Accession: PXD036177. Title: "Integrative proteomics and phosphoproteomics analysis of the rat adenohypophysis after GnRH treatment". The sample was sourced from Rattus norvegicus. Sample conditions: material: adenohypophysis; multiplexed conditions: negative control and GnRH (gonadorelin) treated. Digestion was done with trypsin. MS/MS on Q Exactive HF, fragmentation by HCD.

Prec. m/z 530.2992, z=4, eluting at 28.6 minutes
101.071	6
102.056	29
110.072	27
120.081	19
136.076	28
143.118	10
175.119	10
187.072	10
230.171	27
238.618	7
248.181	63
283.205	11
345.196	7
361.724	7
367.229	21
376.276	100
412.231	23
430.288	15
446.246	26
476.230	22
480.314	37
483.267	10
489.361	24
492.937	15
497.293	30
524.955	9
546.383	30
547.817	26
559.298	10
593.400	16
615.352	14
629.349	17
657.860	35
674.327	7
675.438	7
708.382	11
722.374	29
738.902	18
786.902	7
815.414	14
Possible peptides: {"(tmt)-K(tmt)QYDTYGEEGLK(tmt)": 0.99}
PTMs: a TMT 6/10/11-plex tag on the N-terminus, a TMT 6/10/11-plex tag on K1 and a TMT 6/10/11-plex tag on K12 | Chemical formula: C87[13C]12H155N18[15N]3O29 | Theoretical neutral mass: 2117.1613 Da | Precursor mass error: +3.0 ppm | Bond coverage: 7 of 11 | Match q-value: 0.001 | From protein: DnaJ homolog subfamily B member 11 (Dnajb11, Q6TUG0) | Location: 84-95 | Species: Rattus norvegicus | Neutral mass: 2117.168 Da
Peak labels:
* 376.276 = y1
* 657.860 = b7++
* 546.383 = y3
* 497.293 = b4++
* 102.056 = Imm-E
* 136.076 = Imm-Y
* 230.171 = tag ion
* 547.817 = b5++
* 489.361 = y2
* 629.349 = b6++
* 815.414 = b10++
* 187.072 = internal GE
* 786.902 = b9++
* 101.071 = Imm-Q